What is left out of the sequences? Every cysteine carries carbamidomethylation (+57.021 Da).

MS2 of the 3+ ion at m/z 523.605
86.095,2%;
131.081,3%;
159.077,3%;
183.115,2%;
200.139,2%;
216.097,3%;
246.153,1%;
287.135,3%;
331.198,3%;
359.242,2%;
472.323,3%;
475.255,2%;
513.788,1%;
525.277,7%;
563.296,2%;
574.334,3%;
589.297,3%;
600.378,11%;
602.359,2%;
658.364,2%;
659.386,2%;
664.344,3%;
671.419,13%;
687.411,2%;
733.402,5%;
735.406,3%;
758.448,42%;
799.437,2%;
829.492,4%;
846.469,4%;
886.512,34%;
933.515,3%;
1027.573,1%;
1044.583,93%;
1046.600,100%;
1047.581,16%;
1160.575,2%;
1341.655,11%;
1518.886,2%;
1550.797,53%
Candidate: QVGGNCTHLGTIPSK - 0.60; NAVPNTDDAQALIAR - 0.15
More than one sequence is compatible with the scan.
Measured neutral mass: 1567.793 Da
Labelled peaks (top candidate): 331.198 (y3), 602.359 (y6), 1341.655 (y13), 200.139 (a2), 86.095 (imm L/I)

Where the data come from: Material from Pseudomonas fluorescens was analysed. Sample details: material: cells; medium: BHI broth; time: 24 h growth; extract: whole-cell lysate, tryptic digest. Digestion enzyme: trypsin. The peptides were measured on TripleTOF 6600.